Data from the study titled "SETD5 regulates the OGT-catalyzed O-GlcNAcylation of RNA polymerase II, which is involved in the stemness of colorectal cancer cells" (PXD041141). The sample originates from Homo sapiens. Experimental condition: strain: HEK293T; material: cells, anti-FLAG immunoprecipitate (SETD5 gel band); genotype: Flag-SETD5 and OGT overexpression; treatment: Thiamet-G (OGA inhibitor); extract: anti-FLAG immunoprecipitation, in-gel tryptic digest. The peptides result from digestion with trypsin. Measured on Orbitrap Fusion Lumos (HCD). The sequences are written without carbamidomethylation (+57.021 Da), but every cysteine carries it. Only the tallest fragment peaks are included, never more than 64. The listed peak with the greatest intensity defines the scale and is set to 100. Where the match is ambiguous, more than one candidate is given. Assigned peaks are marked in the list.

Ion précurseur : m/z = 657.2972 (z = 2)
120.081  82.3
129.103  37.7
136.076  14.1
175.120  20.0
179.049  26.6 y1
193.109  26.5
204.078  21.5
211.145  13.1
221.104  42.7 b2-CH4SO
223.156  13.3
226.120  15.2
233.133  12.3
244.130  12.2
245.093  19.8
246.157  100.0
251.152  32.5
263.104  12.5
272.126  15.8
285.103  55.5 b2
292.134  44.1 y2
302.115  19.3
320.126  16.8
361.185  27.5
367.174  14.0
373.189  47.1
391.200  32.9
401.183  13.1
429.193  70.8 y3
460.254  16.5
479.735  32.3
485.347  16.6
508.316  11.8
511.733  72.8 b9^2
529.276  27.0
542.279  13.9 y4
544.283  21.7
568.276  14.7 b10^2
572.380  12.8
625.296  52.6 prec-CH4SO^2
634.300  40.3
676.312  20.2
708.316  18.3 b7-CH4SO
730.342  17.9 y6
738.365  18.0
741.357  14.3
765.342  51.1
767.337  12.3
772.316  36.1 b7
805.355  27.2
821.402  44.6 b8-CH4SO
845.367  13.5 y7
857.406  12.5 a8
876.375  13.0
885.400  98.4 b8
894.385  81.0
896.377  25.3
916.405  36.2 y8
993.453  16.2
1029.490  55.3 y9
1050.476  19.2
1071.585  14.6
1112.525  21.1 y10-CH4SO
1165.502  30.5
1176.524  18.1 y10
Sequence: HM(+15.99)IADGMIHLC (very high, 99%)
Elemental formula: C54H88N16O16S3 | Monoisotopic mass: 1312.5726 Da | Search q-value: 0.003 | Species: Homo sapiens | Neutral mass: 1312.580 Da | Order not shown by the fragments: G6-M7